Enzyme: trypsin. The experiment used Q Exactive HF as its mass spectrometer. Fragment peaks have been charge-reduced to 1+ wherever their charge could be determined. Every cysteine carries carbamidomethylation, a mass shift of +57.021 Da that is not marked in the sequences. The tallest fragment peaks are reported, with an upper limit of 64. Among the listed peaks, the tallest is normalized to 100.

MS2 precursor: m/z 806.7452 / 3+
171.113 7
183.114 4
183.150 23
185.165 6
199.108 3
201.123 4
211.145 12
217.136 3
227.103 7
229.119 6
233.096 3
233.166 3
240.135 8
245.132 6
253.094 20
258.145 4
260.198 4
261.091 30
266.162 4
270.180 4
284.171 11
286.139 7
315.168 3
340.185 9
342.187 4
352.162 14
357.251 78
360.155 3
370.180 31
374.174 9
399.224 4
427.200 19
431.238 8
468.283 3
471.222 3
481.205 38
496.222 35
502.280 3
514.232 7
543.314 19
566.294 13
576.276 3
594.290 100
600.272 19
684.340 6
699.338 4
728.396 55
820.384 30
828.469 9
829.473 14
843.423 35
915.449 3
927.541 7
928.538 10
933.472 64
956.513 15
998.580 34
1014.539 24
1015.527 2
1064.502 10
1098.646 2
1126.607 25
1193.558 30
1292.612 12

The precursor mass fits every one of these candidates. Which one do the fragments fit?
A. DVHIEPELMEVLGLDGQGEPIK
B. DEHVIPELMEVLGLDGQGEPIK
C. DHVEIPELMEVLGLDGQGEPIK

C; DHVEIPELMEVLGLDGQGEPIK.

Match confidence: almost certain, 99%
Fragment matches: {"y2": 260.198, "y3": 357.251, "y5": 543.314, "y7": 728.396, "y8": 843.423, "y9": 956.513, "y11": 1126.607, "b2": 253.094, "b3": 352.162, "b4": 481.205, "b5": 594.290, "b7": 820.384, "b8": 933.472, "b9": 1064.502, "b10": 1193.558, "b11": 1292.612, "y4-H2O": 468.283, "b5-H2O": 576.276, "b8-H2O": 915.449, "a5": 566.294, "LG internal": 171.113, "IP-CO internal": 183.150, "PE-CO internal": 199.108, "VE-CO internal": 201.123, "IP internal": 211.145, "LM-CO internal": 217.136, "PE internal": 227.103, "VE internal": 229.119, "ME-CO internal": 233.096, "LM internal": 245.132, "ME internal": 261.091, "VLG internal": 270.180, "GLD internal": 286.139, "EIP internal": 340.185, "ELM internal": 374.174, "EVLG internal": 399.224, "PELME internal": 600.272, "PELMEV internal": 699.338}